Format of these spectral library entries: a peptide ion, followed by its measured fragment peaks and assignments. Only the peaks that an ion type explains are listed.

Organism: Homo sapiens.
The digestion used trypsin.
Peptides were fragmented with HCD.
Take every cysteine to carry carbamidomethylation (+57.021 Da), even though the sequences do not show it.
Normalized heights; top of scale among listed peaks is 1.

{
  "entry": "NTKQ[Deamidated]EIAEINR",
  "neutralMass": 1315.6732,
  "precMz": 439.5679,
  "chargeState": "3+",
  "peak_list": [[531.292,1.000,"y4"],[602.327,0.823,"y5"],[402.248,0.679,"y3"],[175.120,0.215,"y1"],[289.163,0.205,"y2"],[715.364,0.198,"b6"],[173.093,0.140,"int AE-CO"],[201.088,0.134,"int AE"],[513.282,0.134,"y4-H2O"],[272.137,0.131,"y2-NH3"],[585.248,0.110,"b5-NH3"],[456.212,0.090,"b4-NH3"],[344.193,0.082,"b3"],[473.237,0.068,"b4"],[455.226,0.068,"b4-H2O"],[327.167,0.057,"b3-NH3"],[786.406,0.057,"b7"],[697.355,0.055,"b6-H2O"],[973.503,0.050,"y8"],[188.105,0.043,"a2"],[326.181,0.029,"b3-H2O"],[216.099,0.028,"b2"],[387.189,0.028,"int KQ[Deamidated]E"],[500.276,0.027,"int KQ[Deamidated]EI"],[385.222,0.026,"y3-NH3"],[915.450,0.024,"b8"],[551.294,0.023,"y9²⁺"],[301.670,0.021,"y5²⁺"],[230.152,0.020,"int TK"],[601.827,0.020,"y10²⁺"],[372.180,0.019,"int Q[Deamidated]EI"],[158.094,0.016,"y1-NH3"],[257.143,0.016,"y4-H2O²⁺"],[369.181,0.016,"int KQ[Deamidated]E-H2O"]]
}
Estimated confidence: 99%

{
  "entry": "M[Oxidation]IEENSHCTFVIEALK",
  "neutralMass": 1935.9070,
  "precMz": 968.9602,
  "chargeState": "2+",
  "peak_list": [[936.960,1.000,"parent-CH4SO²⁺"],[331.233,0.440,"y3"],[233.131,0.371,"a2"],[1364.556,0.329,"b11"],[460.276,0.290,"y4"],[960.446,0.281,"parent-NH3²⁺"],[1080.571,0.261,"y9"],[147.112,0.261,"y1"],[682.781,0.257,"b11²⁺"],[573.360,0.245,"y5"],[260.196,0.234,"y2"],[390.167,0.225,"b3"],[1418.726,0.199,"y12"],[1217.638,0.199,"y10"],[838.902,0.195,"y14²⁺"],[633.251,0.194,"b5"],[261.125,0.192,"b2"],[1304.652,0.169,"y11"],[314.170,0.156,"int IEA"],[1300.557,0.155,"b11-CH4SO"],[1265.495,0.140,"b10"],[243.133,0.122,"int IE"],[1547.746,0.110,"y13"],[857.349,0.107,"b7"],[1613.727,0.103,"b14-CH4SO"],[959.961,0.098,"parent-H2O²⁺"],[739.336,0.089,"b12²⁺"],[672.427,0.088,"y6"],[1676.810,0.085,"y14"],[442.265,0.082,"y4-H2O"],[1413.644,0.079,"b12-CH4SO"],[624.742,0.051,"b10-NH3²⁺"],[197.128,0.048,"b2-CH4SO"],[774.380,0.047,"y13²⁺"],[1606.690,0.046,"b13"],[559.719,0.046,"b9²⁺"],[519.210,0.046,"b4"],[720.290,0.044,"b6"],[1477.648,0.044,"b12"],[1346.560,0.044,"b11-H2O"],[830.393,0.043,"y14-NH3²⁺"]]
}
Estimated confidence: 99%